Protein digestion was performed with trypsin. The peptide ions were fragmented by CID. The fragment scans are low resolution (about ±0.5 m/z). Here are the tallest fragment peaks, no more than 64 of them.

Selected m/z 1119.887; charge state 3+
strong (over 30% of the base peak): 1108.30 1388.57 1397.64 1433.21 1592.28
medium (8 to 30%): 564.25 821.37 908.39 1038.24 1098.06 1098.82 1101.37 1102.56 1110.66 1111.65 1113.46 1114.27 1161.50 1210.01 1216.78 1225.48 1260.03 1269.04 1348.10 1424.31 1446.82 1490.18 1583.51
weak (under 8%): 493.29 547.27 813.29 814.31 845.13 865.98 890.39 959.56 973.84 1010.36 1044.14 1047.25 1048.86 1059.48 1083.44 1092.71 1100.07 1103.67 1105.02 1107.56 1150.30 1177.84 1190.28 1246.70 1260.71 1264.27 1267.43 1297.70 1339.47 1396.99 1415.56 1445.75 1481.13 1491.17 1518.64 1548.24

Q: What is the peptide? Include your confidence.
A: AVTLELGEPSDKVDLYDTFNNGASGTVANGFR (confidence 0.90)

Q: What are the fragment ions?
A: y4 493.29, y5 564.25, y8 821.37, y9 908.39, y20++ 1059.48, b8 813.29, b16++ 865.98, b21++ 1161.50, b22++ 1190.28, b23++ 1225.48, b24++ 1269.04, b25++ 1297.70, b26++ 1348.10, b27++ 1397.64, b28++ 1433.21, b29++ 1490.18, b30++ 1518.64, b31++ 1592.28, y5-NH3 547.27, y9-H2O 890.39, b23-H2O++ 1216.78, b24-H2O++ 1260.03, b27-H2O++ 1388.57, b28-H2O++ 1424.31, b31-H2O++ 1583.51

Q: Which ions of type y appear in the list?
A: y4, y5, y8, y9 and y20.

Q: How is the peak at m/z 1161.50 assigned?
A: The annotation at m/z 1161.50 is b21++, which stands for the first 21 residues (AVTLELGEPSDKVDLYDTFNN), charge 2+.

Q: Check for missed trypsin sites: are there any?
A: 1, namely after K12.